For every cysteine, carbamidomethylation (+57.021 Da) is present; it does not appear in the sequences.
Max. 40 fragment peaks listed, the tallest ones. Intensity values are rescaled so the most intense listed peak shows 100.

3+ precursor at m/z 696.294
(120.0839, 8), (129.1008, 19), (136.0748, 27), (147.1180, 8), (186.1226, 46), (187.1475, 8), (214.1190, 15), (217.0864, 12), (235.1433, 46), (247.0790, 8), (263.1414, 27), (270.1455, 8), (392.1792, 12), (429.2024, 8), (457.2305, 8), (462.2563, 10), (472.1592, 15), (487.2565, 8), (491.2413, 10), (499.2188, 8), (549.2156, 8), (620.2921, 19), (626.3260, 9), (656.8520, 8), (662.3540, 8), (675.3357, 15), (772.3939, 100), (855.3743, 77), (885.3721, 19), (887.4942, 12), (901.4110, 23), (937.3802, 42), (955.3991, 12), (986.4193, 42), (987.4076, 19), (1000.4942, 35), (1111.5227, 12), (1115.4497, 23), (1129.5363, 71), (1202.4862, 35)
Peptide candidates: {"NVSSHCSISEMDDYDLSK": "90%"}
Mods: only the fixed ones
Chemical formula: C84H131N23O35S2
Theoretical neutral mass: 2085.8619 Da
Explained intensity: 42%
Backbone bonds with an ion: 6 of 17
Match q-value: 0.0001
Protein match: Alkaline/neutral invertase (CEY00_Acc24121, A0A2R6Q182)
Measured neutral mass: 2085.860 Da
Order taken from the database: N1-V2, S3-I8, D12-Y14, D15-K18
Matched peaks: y4 at 462.2563, y7 at 855.3743, y8 at 986.4193, y9 at 1115.4497, y10 at 1202.4862, y16^2 at 937.3802, b2 at 214.1190, y1-H2O at 129.1008, b9-NH3 at 955.3991, a2 at 186.1226, int. YDL at 392.1792, int. SSHC at 472.1592, Y immonium at 136.0748

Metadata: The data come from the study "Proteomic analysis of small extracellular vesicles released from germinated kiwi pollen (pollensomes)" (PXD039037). The material is from Actinidia chinensis. EVs pelleted by ultracentrifugation (100000 g) from germination medium, lysed in RIPA, S-trap trypsin digestion, RP-HPLC (C18 microflow) on TripleTOF 6600+, data-dependent acquisition (Top 30). Sample conditions: material: extracellular vesicles from pollen; treatment: germinated pollen; medium: germination medium (10% sucrose, boric acid, calcium nitrate). Digestion enzyme: trypsin. Acquired on TripleTOF 6600.